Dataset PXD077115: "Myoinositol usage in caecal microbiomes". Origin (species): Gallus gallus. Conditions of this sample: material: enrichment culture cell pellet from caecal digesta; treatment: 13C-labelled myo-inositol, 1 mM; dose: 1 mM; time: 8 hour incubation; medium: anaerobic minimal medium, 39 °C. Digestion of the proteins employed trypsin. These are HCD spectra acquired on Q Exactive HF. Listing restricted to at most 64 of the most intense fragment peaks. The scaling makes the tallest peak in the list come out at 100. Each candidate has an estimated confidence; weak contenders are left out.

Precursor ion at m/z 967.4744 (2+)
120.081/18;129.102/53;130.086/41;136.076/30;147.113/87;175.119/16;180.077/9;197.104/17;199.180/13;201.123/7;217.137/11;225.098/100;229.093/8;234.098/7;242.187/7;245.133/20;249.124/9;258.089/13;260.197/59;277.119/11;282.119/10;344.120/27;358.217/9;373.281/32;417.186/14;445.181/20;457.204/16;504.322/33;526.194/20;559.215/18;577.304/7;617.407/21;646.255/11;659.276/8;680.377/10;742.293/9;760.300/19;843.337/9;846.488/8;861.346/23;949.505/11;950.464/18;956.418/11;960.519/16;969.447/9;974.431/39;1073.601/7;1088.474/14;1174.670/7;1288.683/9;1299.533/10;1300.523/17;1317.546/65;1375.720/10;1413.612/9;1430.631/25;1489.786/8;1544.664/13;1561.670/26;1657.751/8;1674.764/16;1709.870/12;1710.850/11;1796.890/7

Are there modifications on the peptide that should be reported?
No, there is none to report.

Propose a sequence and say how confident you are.
HSGYNSNTLNNDIMLIK
Estimated confidence: 0.99

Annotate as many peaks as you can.
| m/z | ion |
|---|---|
| 147.113 | y1 |
| 260.197 | y2 |
| 373.281 | y3 |
| 504.322 | y4 |
| 617.407 | y5 |
| 960.519 | y8 |
| 1073.601 | y9 |
| 1288.683 | y11 |
| 1375.720 | y12 |
| 1796.890 | y16 |
| 225.098 | b2 |
| 282.119 | b3 |
| 445.181 | b4 |
| 646.255 | b6 |
| 760.300 | b7 |
| 861.346 | b8 |
| 974.431 | b9 |
| 1088.474 | b10 |
| 1317.546 | b12 |
| 659.276 | b12++ |
| 1430.631 | b13 |
| 1561.670 | b14 |
| 1674.764 | b15 |
| 129.102 | y1-H2O |
| 130.086 | y1-NH3 |
| 242.187 | y2-H2O |
| 742.293 | b7-H2O |
| 843.337 | b8-H2O |
| 956.418 | b9-H2O |
| 1299.533 | b12-H2O |
| 1300.523 | b12-NH3 |
| 1413.612 | b13-NH3 |
| 197.104 | a2 |
| 417.186 | a4 |
| 217.137 | internal-IM-CO |
| 229.093 | internal-NN |
| 245.133 | internal-IM |
| 344.120 | internal-NND |
| 358.217 | internal-IML |
| 457.204 | internal-LNND |
| 136.076 | Y immonium |

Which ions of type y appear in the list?
y1, y2, y3, y4, y5, y8, y9, y11, y12 and y16.